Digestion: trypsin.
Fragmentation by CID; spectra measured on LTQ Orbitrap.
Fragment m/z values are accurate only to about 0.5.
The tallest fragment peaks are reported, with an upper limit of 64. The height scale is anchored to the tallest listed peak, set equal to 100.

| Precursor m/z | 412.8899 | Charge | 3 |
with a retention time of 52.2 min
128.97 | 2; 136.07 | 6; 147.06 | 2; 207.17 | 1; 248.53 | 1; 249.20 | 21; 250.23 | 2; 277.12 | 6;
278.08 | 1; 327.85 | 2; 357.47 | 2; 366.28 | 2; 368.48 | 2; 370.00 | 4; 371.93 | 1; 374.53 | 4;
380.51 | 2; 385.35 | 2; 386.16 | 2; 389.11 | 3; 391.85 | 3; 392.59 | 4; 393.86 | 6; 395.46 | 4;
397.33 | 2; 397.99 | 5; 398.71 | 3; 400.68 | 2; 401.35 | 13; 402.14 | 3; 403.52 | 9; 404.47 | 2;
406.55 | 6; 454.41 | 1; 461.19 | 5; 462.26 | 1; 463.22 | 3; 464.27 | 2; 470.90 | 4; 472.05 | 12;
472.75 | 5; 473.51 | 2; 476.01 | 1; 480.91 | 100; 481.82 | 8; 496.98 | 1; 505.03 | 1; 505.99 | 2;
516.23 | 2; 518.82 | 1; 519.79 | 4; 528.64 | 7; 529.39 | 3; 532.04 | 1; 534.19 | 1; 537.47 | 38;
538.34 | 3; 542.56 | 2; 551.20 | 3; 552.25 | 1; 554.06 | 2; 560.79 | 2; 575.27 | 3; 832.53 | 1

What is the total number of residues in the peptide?
The peptide has 10 residues.

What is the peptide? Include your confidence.
YLKEQNSNIK
P(correct): 0.99

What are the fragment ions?
m/z 147.06: y(1)
m/z 249.20: a(2)
m/z 277.12: b(2)
m/z 461.19: y(4)
m/z 462.26: y(4) iso1
m/z 472.05: y(8)-H2O^2 or y(8)-NH3^2
m/z 480.91: y(8)^2
m/z 516.23: b(4)-H2O
m/z 537.47: y(9)^2
m/z 575.27: y(5)

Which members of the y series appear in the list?
y1, y4, y5, y8 and y9.

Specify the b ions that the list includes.
b2.

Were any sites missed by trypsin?
Missed cleavage count: 1; located after K3.

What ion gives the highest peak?
Ion: y(8)^2. m/z: 480.91. Corresponds to the last 8 residues (KEQNSNIK), charge 2+.